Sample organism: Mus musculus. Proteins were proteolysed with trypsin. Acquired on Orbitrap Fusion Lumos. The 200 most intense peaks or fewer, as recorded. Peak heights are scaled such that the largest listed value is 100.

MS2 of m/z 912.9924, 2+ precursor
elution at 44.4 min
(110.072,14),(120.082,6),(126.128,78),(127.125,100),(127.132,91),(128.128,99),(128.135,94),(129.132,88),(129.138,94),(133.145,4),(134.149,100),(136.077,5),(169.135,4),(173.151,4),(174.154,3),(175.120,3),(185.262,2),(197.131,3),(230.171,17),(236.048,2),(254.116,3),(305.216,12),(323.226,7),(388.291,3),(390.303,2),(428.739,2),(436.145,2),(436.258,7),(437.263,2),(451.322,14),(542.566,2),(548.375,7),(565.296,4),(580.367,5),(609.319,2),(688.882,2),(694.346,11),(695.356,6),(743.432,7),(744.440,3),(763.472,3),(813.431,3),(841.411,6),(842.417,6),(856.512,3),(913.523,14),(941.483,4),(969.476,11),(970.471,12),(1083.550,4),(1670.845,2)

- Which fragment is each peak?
  120.082 (Imm-F) | 126.128 (reporter) | 127.125 (reporter) | 127.132 (reporter) | 128.128 (reporter) | 128.135 (reporter) | 129.132 (reporter) | 129.138 (reporter) | 133.145 (reporter) | 134.149 (reporter) | 136.077 (Imm-Y) | 305.216 (cleaved tag) | 436.258 (b(1)) | 437.263 (b(1) M+1) | 451.322 (y(1)) | 565.296 (b(2)) | 580.367 (y(2)) | 694.346 (b(3)) | 695.356 (b(3) M+1) | 743.432 (y(3)) | 744.440 (y(3) M+1) | 841.411 (b(4)) | 842.417 (b(4) M+1) | 856.512 (y(4)) | 941.483 (a(5)) | 969.476 (b(5)) | 970.471 (b(5) M+1)

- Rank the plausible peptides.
  [TMTpro]-MEEFQIYEK[TMTpro]
Est. probability: 99%